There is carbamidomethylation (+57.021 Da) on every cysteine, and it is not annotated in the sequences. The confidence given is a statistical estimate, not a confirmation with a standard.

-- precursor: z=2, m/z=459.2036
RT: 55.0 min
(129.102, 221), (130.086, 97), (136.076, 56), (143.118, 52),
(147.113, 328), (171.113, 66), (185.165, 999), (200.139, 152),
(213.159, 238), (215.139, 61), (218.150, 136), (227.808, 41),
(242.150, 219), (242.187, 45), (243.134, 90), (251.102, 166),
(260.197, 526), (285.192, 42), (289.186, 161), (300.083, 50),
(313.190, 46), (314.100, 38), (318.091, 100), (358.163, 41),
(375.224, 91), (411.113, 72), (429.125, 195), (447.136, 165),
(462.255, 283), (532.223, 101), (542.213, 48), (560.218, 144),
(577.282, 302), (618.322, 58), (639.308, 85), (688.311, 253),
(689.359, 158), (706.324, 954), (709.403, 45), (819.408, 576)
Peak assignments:
129.102  y1-H2O
130.086  y1-NH3
136.076  imm(Y)
147.113  y1
251.102  a2
639.308  y7
Rank 1: DYSSGFGGK (good)
Modifications: none
Calculated mass: 916.3927 Da
Precursor mass error: -0.0 ppm
Share of listed intensity explained: 13%
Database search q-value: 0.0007
Protein's organism: Mus musculus
Measured neutral mass: 916.393 Da

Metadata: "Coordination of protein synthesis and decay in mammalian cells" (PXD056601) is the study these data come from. In terms of species, the sample is from Mus musculus. Peptides were generated by digestion with trypsin. The instrument was Orbitrap Exploris 480, and the fragmentation method was HCD.